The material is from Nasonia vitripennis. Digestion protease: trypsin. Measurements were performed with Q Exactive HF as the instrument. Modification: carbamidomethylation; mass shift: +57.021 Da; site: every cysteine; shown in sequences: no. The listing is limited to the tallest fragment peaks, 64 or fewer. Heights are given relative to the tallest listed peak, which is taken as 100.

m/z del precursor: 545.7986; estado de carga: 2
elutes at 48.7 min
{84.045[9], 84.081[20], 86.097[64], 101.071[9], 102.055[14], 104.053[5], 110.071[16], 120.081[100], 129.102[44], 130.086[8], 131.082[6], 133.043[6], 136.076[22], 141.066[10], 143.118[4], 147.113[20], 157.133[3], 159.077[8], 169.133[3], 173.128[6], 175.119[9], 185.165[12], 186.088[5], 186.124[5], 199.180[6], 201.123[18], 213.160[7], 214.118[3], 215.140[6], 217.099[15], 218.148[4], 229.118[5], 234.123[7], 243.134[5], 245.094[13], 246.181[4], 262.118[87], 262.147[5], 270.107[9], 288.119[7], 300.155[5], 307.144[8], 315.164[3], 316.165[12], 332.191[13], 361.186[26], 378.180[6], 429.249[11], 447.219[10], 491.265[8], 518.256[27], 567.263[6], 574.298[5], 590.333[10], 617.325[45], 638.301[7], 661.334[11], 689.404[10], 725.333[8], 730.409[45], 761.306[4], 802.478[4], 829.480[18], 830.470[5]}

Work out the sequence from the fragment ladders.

The neutral mass is 1089.583 Da for the 2+ precursor at m/z 545.7986.

y-ion series, C-terminus onward, starting at 19.018 (water plus a proton):
y1 147.113: +128.095 = K
y2 218.148: +71.035 = A
y3 332.191: +114.043 = N
y4 447.219: +115.028 = D
y5 518.256: +71.037 = A
y6 617.325: +99.069 = V
y7 730.409: +113.084 = L/I
y8 829.480: +99.071 = V
Last y ion to whole peptide (MH+): 261.11 = a gap consistent with F + N

b ladder (N-terminus first), start = proton (1.007):
b2 262.118: +261.111 = a gap consistent with F + N
b3 361.186: +99.068 = V

Result: <261.111>VLVADNAK, incomplete where a mass is shown. L is written for L/I.

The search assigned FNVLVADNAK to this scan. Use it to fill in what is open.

The gap of 261.111 is FN, calculated 261.111.
Whole peptide: calculated 1089.582 Da, measured 1089.583.

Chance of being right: 99%
Fragment matches:
m/z 147.113: y1 +K
m/z 218.148: y2 +A
m/z 332.191: y3 +N
m/z 447.219: y4 +D
m/z 518.256: y5 +A
m/z 617.325: y6 +V
m/z 730.409: y7 +L
m/z 829.480: y8 +V
m/z 262.118: b2 +FN
m/z 361.186: b3 +V
m/z 129.102: y1-H2O
m/z 130.086: y1-NH3
m/z 201.123: y2-NH3
m/z 315.164: y3-NH3
m/z 245.094: b2-NH3
m/z 234.123: a2
m/z 185.165: int. VL-CO
m/z 186.088: int. NA
m/z 186.124: int. NV-CO
m/z 213.160: int. VL
m/z 214.118: int. NV
m/z 84.081: imm. K-NH3
m/z 86.097: imm. L/I
m/z 120.081: imm. F